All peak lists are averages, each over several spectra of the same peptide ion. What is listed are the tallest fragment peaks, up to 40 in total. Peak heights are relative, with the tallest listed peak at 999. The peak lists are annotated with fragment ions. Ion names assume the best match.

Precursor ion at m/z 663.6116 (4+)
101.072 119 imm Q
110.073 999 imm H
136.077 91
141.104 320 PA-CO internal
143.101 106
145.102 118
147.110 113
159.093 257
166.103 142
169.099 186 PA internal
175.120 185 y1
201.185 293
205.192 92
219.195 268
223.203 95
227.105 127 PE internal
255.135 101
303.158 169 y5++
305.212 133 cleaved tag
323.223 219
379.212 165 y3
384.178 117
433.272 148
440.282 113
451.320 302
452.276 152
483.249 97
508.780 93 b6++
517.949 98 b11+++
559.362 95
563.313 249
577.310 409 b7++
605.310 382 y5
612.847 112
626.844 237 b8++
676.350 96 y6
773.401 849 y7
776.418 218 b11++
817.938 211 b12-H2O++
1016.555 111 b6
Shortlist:
1. (itraq8)-FIGHEQHVALDTLLPAPEFGR: 0.99
PTMs: an iTRAQ 8-plex tag on the N-terminus
Calculated mass: 2650.4174 Da
Intensity explained: 61%
Cleavages seen: 9 of 20
Residues whose order the peaks leave open: F1-Q6, A9-D11, T12-L14, P17-E18, F19-G20

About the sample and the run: Taxonomy: Escherichia coli. Fragmentation was done with HCD.